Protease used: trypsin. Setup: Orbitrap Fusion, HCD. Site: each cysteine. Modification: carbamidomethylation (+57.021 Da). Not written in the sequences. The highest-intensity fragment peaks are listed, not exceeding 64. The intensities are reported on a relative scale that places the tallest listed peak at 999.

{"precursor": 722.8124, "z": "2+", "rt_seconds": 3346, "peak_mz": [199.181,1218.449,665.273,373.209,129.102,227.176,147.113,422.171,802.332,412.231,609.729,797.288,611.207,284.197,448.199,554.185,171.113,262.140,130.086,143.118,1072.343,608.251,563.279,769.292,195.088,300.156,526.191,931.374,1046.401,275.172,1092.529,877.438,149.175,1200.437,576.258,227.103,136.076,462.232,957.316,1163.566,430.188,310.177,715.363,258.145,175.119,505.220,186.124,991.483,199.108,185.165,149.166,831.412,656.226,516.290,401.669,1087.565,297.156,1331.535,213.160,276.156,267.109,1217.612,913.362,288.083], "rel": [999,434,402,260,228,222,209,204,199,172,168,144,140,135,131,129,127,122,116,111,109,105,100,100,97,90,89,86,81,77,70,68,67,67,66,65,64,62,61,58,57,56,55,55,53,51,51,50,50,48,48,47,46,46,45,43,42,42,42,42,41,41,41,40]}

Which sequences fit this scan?
LIGDDEHGWCDK
P(correct): 99%

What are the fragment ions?
y1 = 147.113, y2 = 262.140, y3 = 422.171, y4 = 608.251, y5 = 665.273, y6 = 802.332, y6 2+ = 401.669, y7 = 931.374, y8 = 1046.401, y10 = 1218.449, y10 2+ = 609.729, y11 = 1331.535, b2 = 227.176, b3 = 284.197, y1-H2O = 129.102, y1-NH3 = 130.086, y7-H2O = 913.362, y10-H2O = 1200.437, a2 = 199.181, int. IG-CO = 143.118, int. IG = 171.113, int. HG = 195.088, int. EH = 267.109, int. GDD = 288.083

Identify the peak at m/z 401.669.
What appears at m/z 401.669 is y6 2+, namely the last 6 residues (HGWCDK), charge 2+.